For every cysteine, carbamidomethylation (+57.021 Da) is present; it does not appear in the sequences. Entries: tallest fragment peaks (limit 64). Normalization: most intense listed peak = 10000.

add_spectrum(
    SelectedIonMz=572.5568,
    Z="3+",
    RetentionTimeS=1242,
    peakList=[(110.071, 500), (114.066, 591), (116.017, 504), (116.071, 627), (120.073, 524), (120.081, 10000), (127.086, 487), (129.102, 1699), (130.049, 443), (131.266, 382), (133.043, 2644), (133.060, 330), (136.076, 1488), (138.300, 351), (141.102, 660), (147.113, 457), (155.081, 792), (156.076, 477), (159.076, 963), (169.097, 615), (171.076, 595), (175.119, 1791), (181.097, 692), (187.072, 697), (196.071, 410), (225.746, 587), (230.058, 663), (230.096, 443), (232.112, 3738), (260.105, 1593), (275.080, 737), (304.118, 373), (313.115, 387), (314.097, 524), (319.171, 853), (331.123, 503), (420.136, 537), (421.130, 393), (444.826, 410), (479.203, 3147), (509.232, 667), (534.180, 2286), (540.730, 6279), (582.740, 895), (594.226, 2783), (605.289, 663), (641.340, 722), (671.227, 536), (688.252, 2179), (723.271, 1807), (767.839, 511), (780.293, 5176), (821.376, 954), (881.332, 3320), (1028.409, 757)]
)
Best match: CVCNPGFTGEDCGSR (0.99)
Modifications: only the fixed ones
Formula: C66H102N22O26S3
Precursor mass error: -0.7 ppm
Intensity explained: 65%
Organism: Homo sapiens
Labelled peaks: 120.081 is imm F, 127.086 is PG-CO internal, 133.043 is a(1), 155.081 is PG internal, 159.076 is TG internal, 175.119 is y(1), 187.072 is GE internal, 232.112 is a(2), 260.105 is b(2), 275.080 is CN internal, 319.171 is y(3), 420.136 is b(3), 479.203 is y(4), 534.180 is b(4), 582.740 is y(11)-H2O++, 594.226 is y(5), 671.227 is b(6)-NH3, 688.252 is b(6), 723.271 is y(6), 780.293 is y(7), 881.332 is y(8), 1028.409 is y(9)

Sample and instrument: Material from Homo sapiens was analysed. The sample: material: urine; clinical group: healthy; extract: protein fraction (ultrafiltration retentate, digested); fraction: fraction 3-5; method: LC-MS/MS, Q Exactive. Fragmented by HCD.